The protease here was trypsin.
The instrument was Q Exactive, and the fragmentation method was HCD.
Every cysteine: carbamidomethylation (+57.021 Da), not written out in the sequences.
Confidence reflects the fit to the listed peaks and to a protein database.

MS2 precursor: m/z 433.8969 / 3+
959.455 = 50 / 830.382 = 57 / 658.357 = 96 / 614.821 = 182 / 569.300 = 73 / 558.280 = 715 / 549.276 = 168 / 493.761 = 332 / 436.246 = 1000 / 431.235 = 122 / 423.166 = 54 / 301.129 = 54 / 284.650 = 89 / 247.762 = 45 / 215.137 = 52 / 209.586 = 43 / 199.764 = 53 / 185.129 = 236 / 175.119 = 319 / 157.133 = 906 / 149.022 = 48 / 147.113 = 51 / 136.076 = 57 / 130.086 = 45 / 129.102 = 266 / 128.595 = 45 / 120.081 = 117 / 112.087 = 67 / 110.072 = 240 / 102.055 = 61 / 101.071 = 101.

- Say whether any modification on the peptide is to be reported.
  No reportable modification.

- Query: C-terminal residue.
  Arginine (R).

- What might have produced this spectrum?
  ALEDGRVQQQR (prob. 99%)

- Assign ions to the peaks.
  y7++ at 436.246, a2+ at 157.133, y9++ at 558.280, y8++ at 493.761, y1+ at 175.119, b2+ at 185.129, y10++ at 614.821, y9-H2O++ at 549.276, y3+ at 431.235, imm(Q) at 101.071, y5+ at 658.357, imm(R-NH3) at 112.087, imm(E) at 102.055